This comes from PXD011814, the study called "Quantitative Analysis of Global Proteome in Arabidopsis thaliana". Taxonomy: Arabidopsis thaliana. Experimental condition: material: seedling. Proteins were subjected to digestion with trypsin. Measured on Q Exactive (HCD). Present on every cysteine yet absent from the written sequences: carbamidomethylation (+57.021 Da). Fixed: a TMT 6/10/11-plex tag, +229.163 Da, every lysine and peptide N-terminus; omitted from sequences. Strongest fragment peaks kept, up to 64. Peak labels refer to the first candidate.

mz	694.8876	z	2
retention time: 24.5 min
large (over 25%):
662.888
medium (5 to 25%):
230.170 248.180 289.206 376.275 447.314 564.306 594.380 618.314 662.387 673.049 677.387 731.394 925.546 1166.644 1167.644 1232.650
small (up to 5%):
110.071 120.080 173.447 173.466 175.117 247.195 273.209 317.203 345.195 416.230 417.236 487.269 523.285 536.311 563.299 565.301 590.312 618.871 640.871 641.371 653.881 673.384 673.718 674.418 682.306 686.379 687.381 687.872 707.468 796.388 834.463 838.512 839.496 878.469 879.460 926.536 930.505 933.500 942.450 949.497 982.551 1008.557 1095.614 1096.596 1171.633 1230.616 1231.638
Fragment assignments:
y1+ +K: 376.28
y2+ +A: 447.31
y3+ +F: 594.38
y4+ +I: 707.47
y5+ +M: 838.51
y6+ +S: 925.55
b1+ +S: 317.20
b4+ +M(+15.99)SM: 682.31
b6+ +IF: 942.45
b3-CH4SO+: 487.27
b4-CH4SO+: 618.31
b5-CH4SO+: 731.39
b6-CH4SO+: 878.47
b7-CH4SO+: 949.50
a1+: 289.21
a3+: 523.29
precursor-CH4SO++: 662.89
precursor-NH3++: 686.38
immonium F: 120.08
tag ion: 230.17
Leading candidate: SM(+15.99)SMIFAK
Confidence: 0.98
Modified residues: oxidation on M2
Molecular formula: C56[13C]8H107N11[15N]2O16S2
Monoisotopic mass: 1387.7609 Da
Error: -0.2 ppm
Bond coverage: 7 of 7
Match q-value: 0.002
Neutral mass: 1387.761 Da
Residues the ladder does not order: none